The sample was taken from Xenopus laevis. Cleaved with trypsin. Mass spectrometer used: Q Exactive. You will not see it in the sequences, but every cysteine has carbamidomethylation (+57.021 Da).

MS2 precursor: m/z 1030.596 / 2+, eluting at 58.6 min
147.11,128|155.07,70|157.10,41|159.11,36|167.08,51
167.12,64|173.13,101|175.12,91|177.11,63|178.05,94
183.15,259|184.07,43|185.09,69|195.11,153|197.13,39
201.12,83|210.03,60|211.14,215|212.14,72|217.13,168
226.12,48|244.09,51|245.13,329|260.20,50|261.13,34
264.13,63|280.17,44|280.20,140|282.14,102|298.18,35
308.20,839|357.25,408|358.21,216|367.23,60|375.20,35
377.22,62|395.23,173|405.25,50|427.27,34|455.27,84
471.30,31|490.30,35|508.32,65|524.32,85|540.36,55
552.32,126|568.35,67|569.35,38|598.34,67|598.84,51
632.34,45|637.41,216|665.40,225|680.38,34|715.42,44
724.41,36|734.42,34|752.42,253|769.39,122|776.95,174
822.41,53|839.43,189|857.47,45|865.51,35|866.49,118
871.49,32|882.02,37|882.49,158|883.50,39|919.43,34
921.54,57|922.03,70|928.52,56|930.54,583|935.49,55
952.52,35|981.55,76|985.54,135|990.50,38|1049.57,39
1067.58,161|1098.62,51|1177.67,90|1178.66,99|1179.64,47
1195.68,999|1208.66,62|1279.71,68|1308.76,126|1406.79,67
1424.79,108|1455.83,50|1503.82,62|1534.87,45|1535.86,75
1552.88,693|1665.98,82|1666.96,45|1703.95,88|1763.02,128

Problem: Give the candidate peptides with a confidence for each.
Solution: ISPPLPFLPLGGGVSRDPLK
How sure: 99%
Alternative assignments: nothing close

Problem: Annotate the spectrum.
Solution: 147.11 y1 | 157.10 int GV | 167.08 int SP-H2O | 167.12 int PP-CO | 173.13 a2 | 183.15 int PL-CO | 185.09 int SP | 195.11 int PP | 201.12 b2 | 211.14 int PL | 217.13 int PF-CO | 245.13 int PF | 260.20 y2 | 264.13 int SPP-H2O | 280.17 b3-H2O | 282.14 int SPP | 298.18 b3 | 308.20 int PPL | 357.25 y3 | 358.21 int LPF | 367.23 a4 | 377.22 b4-H2O | 395.23 b4 | 405.25 int PPLP | 455.27 int PLPF | 471.30 int LPFL | 490.30 b5-H2O | 508.32 b5 | 552.32 int PPLPF | 568.35 int PLPFL | 598.34 y12^2 | 665.40 int PPLPFL | 715.42 y6 | 734.42 b7-H2O | 776.95 y15^2 | 865.51 b8 | 871.49 y8 | 882.02 y17^2 | 921.54 y18-H2O^2 | 922.03 y18-NH3^2 | 928.52 y9 | 930.54 y18^2 | 985.54 y10 | 1098.62 y11 | 1177.67 y12-H2O | 1178.66 y12-NH3 | 1195.68 y12 | 1308.76 y13 | 1455.83 y14 | 1534.87 y15-H2O | 1535.86 y15-NH3 | 1552.88 y15 | 1665.98 y16 | 1703.95 b17 | 1763.02 y17

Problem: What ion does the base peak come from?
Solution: The signal at m/z 1195.68 is annotated y12: the last 12 residues (PLGGGVSRDPLK), charge 1+.

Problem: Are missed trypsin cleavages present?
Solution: Yes; the enzyme missed 1, after R16.

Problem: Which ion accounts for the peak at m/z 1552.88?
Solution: m/z 1552.88 = y15; the last 15 residues (PFLPLGGGVSRDPLK), charge 1+.

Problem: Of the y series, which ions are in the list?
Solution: y1, y2, y3, y6, y8, y9, y10, y11, y12, y13, y14, y15, y16, y17 and y18.